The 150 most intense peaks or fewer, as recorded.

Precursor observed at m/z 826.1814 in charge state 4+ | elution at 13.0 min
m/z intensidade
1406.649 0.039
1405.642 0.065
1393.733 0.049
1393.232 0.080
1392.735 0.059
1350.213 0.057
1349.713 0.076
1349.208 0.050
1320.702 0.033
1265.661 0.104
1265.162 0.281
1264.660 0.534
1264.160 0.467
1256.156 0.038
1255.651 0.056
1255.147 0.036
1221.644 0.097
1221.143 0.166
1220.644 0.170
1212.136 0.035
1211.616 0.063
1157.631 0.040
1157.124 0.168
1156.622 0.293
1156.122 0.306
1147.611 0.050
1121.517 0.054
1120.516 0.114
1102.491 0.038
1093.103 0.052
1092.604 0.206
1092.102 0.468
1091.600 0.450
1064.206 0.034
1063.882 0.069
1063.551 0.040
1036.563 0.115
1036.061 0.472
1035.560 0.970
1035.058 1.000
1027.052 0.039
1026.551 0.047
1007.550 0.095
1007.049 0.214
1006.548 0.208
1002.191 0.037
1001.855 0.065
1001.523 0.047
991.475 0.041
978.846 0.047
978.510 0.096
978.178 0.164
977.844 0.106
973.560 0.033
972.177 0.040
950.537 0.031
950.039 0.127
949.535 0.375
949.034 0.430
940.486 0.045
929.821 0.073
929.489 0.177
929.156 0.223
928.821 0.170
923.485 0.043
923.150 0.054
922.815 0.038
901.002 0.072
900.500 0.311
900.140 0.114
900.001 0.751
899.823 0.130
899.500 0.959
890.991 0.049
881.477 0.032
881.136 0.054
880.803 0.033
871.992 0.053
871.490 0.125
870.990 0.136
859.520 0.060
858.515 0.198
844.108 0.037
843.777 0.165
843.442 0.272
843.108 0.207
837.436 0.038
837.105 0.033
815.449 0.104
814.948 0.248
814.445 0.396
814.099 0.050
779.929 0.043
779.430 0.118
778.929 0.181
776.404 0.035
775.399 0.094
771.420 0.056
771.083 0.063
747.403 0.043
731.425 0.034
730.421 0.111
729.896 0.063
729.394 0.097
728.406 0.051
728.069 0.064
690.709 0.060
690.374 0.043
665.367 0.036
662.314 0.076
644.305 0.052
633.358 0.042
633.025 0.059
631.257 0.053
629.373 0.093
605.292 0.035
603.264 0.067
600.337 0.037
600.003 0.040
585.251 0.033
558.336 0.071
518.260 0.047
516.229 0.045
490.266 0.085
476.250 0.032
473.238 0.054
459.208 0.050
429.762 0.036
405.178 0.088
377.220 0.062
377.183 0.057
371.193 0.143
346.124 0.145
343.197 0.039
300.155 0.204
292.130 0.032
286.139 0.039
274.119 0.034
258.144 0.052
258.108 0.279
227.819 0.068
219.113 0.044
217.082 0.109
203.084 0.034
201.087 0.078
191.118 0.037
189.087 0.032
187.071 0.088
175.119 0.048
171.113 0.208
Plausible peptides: {"IGEAFSGISEELGDVGLAVQRAEDKTAALQAR": "almost certain, 99%"}
Mods: none | Precursor mass error: +0.5 ppm | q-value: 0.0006 | Neutral mass: 3300.696 Da | Stretches of unproven order: R21-D24, A28-A31
Interpreted peaks: 171.113 b2, 175.119 y1, 187.071 internal GE, 189.087 internal SE-CO, 191.118 internal AF-CO, 201.087 internal EA, 217.082 internal SE, 219.113 internal AF, 258.108 internal GEA, 258.144 internal SGI, 274.119 internal FSG-H2O, 286.139 internal LGD, 292.130 internal FSG, 300.155 b3, 343.197 a4, 346.124 internal SEE, 371.193 b4, 405.178 internal GEAF, 429.762 y8++, 459.208 internal ISEE, 490.266 a5, 518.260 b5, 558.336 y5, 600.003 y17+++, 600.337 y17+++ isotope, 605.292 b6, 629.373 y6, 633.025 y18+++, 633.358 y18+++ isotope, 644.305 b7-H2O, 662.314 b7, 665.367 y12++, 690.374 y20+++, 690.709 y20+++ isotope, 728.069 y21+++, 728.406 y21+++ isotope, 729.394 y13++, 729.896 y13++ isotope, 730.421 y7, 731.425 y7 isotope, 747.403 a8, 771.083 y22+++, 771.420 y22+++ isotope, 775.399 b8, 776.404 b8 isotope, 778.929 y14++, 779.430 y14++ isotope, 779.929 y14++ 2nd isotope, 814.099 y23+++, 814.445 y15++, 814.948 y15++ isotope, 815.449 y15++ 2nd isotope, 843.108 y24+++, 843.442 y24+++ isotope, 843.777 y24+++ 2nd isotope, 844.108 y24+++ 3rd isotope, 858.515 y8, 859.520 y8 isotope, 870.990 y16++, 871.490 y16++ isotope, 871.992 y16++ 2nd isotope, 880.803 y25+++, 881.136 y25+++ isotope, 881.477 y25+++ 2nd isotope, 890.991 y17-NH3++, 899.500 y17++, 900.001 y17++ isotope, 900.500 y17++ 2nd isotope, 901.002 y17++ 3rd isotope, 928.821 y27+++, 929.156 y27+++ isotope, 929.489 y27+++ 2nd isotope, 929.821 y27+++ 3rd isotope, 949.034 y18++, 949.535 y18++ isotope, 950.039 y18++ 2nd isotope, 950.537 y18++ 3rd isotope, 977.844 y28+++, 978.178 y28+++ isotope, 978.510 y28+++ 2nd isotope, 978.846 y28+++ 3rd isotope, 991.475 b10, 1001.523 y29+++, 1001.855 y29+++ isotope, 1002.191 y29+++ 2nd isotope, 1006.548 y19++, 1007.049 y19++ isotope, 1007.550 y19++ 2nd isotope, 1026.551 y20-NH3++, 1027.052 y20-NH3++ isotope, 1035.058 y20++, 1035.560 y20++ isotope, 1036.061 y20++ 2nd isotope, 1036.563 y20++ 3rd isotope, 1063.551 y31+++, 1063.882 y31+++ isotope, 1091.600 y21++, 1092.102 y21++ isotope, 1092.604 y21++ 2nd isotope, 1093.103 y21++ 3rd isotope, 1120.516 b11, 1121.517 b11 isotope, 1147.611 y22-NH3++, 1156.122 y22++, 1156.622 y22++ isotope, 1157.124 y22++ 2nd isotope, 1157.631 y22++ 3rd isotope, 1212.136 y23-NH3++, 1220.644 y23++, 1221.143 y23++ isotope, 1221.644 y23++ 2nd isotope, 1255.147 y24-H2O++, 1255.651 y24-H2O++ isotope, 1256.156 y24-H2O++ 2nd isotope, 1264.160 y24++, 1264.660 y24++ isotope, 1265.162 y24++ 2nd isotope, 1265.661 y24++ 3rd isotope, 1320.702 y25++, 1349.208 y26++, 1349.713 y26++ isotope, 1350.213 y26++ 2nd isotope, 1392.735 y27++, 1393.232 y27++ isotope, 1393.733 y27++ 2nd isotope, 1405.642 b14, 1406.649 b14 isotope

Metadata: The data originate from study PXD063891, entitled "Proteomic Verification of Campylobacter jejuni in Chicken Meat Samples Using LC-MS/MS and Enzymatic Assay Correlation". The sample: material: bacterial colonies isolated from retail chicken meat; medium: selective agar, microaerobic, 37 °C; extract: whole-cell lysate, in-gel trypsin digest. The peptides result from digestion with trypsin. What were the spectra measured on? Orbitrap Exploris 240.